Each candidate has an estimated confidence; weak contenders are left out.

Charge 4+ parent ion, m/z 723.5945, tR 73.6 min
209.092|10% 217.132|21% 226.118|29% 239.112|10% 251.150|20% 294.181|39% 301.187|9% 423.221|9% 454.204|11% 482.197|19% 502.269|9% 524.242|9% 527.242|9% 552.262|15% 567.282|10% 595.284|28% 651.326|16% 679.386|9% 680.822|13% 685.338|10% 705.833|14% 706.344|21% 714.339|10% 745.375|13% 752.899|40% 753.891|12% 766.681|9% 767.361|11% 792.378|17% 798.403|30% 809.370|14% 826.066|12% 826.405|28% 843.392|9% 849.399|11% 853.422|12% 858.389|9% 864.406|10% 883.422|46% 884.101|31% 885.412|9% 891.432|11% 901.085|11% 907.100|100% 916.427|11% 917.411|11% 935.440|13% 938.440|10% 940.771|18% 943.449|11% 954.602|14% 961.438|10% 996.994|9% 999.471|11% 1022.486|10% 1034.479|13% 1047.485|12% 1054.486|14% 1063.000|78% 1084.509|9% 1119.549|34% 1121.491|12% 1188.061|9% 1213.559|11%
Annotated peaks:
294.181	y2 +FK
423.221	y3 +E
552.262	y4 +E
651.326	y5 +V
798.403	y6 +F
1022.486	y8 +SH
752.899	y12^2
502.269	y12^3
1034.479	y17^2
1063.000	y18^2 +G
1119.549	y19^2 +L
1188.061	y20^2 +H
792.378	y20^3
826.066	y21^3 +T
864.406	y22^3 +D
883.422	y23^3 +G
907.100	y24^3 +A
940.771	y25^3 +T
705.833	y25^4
767.361	b8
935.440	b18^2
1047.485	b20^2 +SH
996.994	y16-H2O^2
1054.486	y18-NH3^2
226.118	b3-H2O
239.112	int(TH)
251.150	int(HL)
826.405	y21^3 isotope
Shortlist:
#1 ATAGDTHLGGEDFDNRLVSHFVEEFK (99%)
Modifications: none | Calculated monoisotopic mass: 2890.3522 Da | Mass error: -1.1 ppm | Bonds covered: 16 of 25 | Residues the ladder does not order: G10-D14, N15-V18, S19-H20, F25-K26

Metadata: The sample under study is from Mus musculus. Experimental condition: strain: NRAS-mutated mouse melanoma cells; material: cultured melanoma cells; medium: HAM F-12 with 10% fetal bovine serum; extract: anti-ARAF immunoprecipitation, on-bead tryptic digest. Proteins were cut into peptides with trypsin. The mass spectrometer used was Q Exactive HF-X, with HCD as the fragmentation method.